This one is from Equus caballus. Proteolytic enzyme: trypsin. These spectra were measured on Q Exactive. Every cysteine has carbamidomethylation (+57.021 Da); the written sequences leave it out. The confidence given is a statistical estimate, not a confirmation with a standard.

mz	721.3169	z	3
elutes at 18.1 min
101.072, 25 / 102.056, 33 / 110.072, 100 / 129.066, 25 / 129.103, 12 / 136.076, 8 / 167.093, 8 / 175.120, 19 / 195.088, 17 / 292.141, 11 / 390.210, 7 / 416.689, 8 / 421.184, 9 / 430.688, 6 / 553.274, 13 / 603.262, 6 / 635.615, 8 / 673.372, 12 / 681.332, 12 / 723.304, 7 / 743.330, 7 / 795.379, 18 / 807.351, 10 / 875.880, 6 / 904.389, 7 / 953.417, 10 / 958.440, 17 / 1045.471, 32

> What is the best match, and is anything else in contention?
GAEPGHEGSTGHSYNQYSQR
Estimated probability: 0.99
Other contenders: none close

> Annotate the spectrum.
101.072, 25 a2 / 102.056, 33 Imm-E / 110.072, 100 Imm-H / 129.066, 25 b2 / 129.103, 12 n/a / 136.076, 8 Imm-Y / 167.093, 8 GH-28 internal / 175.120, 19 y1 / 195.088, 17 GH internal / 292.141, 11 PGH internal / 390.210, 7 y3 / 416.689, 8 n/a / 421.184, 9 EPGH internal / 430.688, 6 n/a / 553.274, 13 y4 / 603.262, 6 n/a / 635.615, 8 y17^3 / 673.372, 12 n/a / 681.332, 12 y5 / 723.304, 7 n/a / 743.330, 7 n/a / 795.379, 18 y6 / 807.351, 10 y14^2 / 875.880, 6 y15^2 / 904.389, 7 y16^2 / 953.417, 10 n/a / 958.440, 17 y7 / 1045.471, 32 y8